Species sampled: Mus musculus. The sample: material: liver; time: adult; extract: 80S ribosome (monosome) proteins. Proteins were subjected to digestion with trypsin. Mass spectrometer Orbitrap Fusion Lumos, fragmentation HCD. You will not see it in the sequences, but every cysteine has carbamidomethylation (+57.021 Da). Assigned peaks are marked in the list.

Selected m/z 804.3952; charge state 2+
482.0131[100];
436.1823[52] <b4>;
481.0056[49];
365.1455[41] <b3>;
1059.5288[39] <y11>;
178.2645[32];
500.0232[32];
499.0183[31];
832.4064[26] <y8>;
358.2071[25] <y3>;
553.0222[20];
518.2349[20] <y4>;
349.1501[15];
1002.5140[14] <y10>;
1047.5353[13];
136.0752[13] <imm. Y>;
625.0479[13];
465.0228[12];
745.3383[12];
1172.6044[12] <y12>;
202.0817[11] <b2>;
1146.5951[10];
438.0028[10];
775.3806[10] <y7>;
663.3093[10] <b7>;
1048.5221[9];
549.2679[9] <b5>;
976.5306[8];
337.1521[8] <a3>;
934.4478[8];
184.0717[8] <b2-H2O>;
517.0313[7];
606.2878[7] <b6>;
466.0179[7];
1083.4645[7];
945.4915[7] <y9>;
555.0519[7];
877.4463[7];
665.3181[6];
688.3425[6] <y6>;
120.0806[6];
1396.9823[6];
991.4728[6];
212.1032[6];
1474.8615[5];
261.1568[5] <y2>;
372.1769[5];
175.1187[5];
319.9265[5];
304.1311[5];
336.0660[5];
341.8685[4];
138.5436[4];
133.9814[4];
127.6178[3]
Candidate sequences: {"[+43.0058]-SAYALGGLGSGICPNK": 0.90}
Theoretical neutral mass: 1606.7773 Da | Share of listed intensity explained: 40% | Backbone bonds with an ion: 12 of 15 | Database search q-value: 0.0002 | Observed mass: 1606.776 Da | Residues the ladder does not order: S1-A2, G11-I12, N15-K16